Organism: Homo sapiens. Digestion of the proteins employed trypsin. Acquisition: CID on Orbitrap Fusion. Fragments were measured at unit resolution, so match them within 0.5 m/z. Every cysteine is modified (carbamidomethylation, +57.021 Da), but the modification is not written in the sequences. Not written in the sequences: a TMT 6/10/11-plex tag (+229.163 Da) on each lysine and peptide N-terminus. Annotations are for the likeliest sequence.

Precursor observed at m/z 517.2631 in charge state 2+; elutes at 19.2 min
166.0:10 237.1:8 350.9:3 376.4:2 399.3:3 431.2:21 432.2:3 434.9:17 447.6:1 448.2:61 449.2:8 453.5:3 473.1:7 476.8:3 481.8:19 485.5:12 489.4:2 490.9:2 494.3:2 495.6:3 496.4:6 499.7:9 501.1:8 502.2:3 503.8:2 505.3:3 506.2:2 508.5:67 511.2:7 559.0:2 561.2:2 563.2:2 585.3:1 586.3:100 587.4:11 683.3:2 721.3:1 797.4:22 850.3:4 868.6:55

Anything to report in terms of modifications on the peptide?
Yes. Modification entry: oxidation on M7.

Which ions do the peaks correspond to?
166.0 [y1 +M(ox)], 237.1 [y2 +A], 448.2 [y4 +PN], 561.2 [y5 +L], 586.3 [b3 +QDL], 683.3 [b4 +P], 797.4 [b5 +N], 868.6 [b6 +A], 431.2 [y4-NH3], 508.5 [prec-H2O²⁺], 432.2 [y4-NH3 iso1], 449.2 [y4 iso1], 587.4 [b3 iso1]

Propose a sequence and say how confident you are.
QDLPNAM(ox)
Estimated probability: 0.99
Close rivals: nothing close

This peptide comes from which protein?
ADP-ribosylation factor 1 (ARF1, P84077), residues 128 to 134 (not unique: other genes encoding it, 2).

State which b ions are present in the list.
b3, b4, b5 and b6.

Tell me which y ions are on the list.
y1, y2, y4 and y5.

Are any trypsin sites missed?
No.